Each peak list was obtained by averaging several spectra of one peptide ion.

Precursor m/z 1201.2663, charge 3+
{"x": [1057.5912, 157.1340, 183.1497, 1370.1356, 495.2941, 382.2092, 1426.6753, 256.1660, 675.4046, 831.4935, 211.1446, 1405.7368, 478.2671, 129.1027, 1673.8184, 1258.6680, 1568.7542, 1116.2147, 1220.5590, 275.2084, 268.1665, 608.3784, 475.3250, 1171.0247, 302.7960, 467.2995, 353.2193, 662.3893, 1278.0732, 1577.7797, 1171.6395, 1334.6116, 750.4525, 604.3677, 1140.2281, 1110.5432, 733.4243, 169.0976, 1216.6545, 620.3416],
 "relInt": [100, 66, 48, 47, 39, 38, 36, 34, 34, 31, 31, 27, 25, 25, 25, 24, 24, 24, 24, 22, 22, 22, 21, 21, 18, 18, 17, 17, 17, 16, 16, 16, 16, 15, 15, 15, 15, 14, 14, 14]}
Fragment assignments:
y2	275.21
y4	475.33
y5	604.37
y6	675.40
y8	831.49
y10	1057.59
y11	1171.64
y12	1258.67
y13	1405.74
y15	1577.78
y21²⁺	1171.02
y22²⁺	1220.56
y23²⁺	1278.07
y24²⁺	1334.61
y25²⁺	1370.14
y26²⁺	1426.68
y29²⁺	1568.75
y31²⁺	1673.82
y31³⁺	1116.21
b3	256.17
b4	353.22
b8	750.45
y1-H2O	129.10
b7-NH3	620.34
b8-NH3	733.42
a2	157.13
int AP	169.10
int PL-CO	183.15
int PL	211.14
int PLG	268.17
int PLGN	382.21
int PLGNL	495.29
int PLGNLI	608.38
Peptide: ALAPLGNLIALDVHSTDYC[Carbamidomethyl]GDFSNPEGVAETVKK
Confidence: 0.99
Theoretical neutral mass: 3600.7770 Da
Explained intensity: 88%
Backbone bonds with an ion: 19 of 33
Residues the ladder does not order: A1-A3, G6-L8, H14-C19, G20-D21, P25-E26, G27-V28, T31-V32

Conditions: Sample source (organism): Escherichia coli. The experiment used HCD for fragmentation.